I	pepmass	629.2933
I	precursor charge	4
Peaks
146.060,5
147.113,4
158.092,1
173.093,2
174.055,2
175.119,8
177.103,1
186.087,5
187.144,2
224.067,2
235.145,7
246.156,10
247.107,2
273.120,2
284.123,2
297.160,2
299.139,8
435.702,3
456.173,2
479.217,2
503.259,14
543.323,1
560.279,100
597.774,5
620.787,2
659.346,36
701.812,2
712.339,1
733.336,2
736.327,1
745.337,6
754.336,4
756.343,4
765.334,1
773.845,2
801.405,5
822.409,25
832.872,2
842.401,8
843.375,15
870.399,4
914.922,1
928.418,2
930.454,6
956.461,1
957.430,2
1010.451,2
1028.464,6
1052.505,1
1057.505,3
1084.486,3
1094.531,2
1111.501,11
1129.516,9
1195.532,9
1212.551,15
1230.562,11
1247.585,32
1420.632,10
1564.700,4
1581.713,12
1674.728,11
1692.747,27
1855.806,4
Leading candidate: NNYRNAHSATTW[Trp->Kynurenin]SGQYVGGAEAR - highly likely, 90%
Chemical formula: C105H156N36O37
Calculated monoisotopic mass: 2513.1432 Da
Share of listed intensity explained: 71%
Precursor neutral mass: 2513.144 Da
Order not shown by the fragments: N1-A6, G19-E21
Peaks accounted for: 560.279 is y6, 659.346 is y7, 1692.747 is b15, 822.409 is y8, 1212.551 is b11-H2O, 503.259 is y5, 1674.728 is b15-H2O, 1111.501 is b10-H2O, 1230.562 is b11, 246.156 is y2, 1420.632 is b12, 1129.516 is b10, 842.401 is a7, 175.119 is y1, 1028.464 is b9, 745.337 is b13-H2O 2+, 186.087 is int NA, 1564.700 is b14, 870.399 is b7, 1855.806 is b16, 754.336 is b13 2+, 435.702 is b7 2+, 1010.451 is b9-H2O, 173.093 is int AT, 273.120 is int SGQ, 479.217 is b8 2+, 733.336 is b6, 928.418 is b16 2+, 701.812 is b12-H2O 2+, 773.845 is b14-H2O 2+, 957.430 is b8, 1094.531 is y11, 158.092 is y1-NH3

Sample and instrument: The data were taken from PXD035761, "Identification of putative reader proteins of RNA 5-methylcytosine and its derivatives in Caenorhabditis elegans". Species of origin: Caenorhabditis elegans. The digestion used trypsin. Note that the instrument was Q Exactive. The peak lists were processed by MaxQuant, which moves fragments of known charge to their 1+ m/z.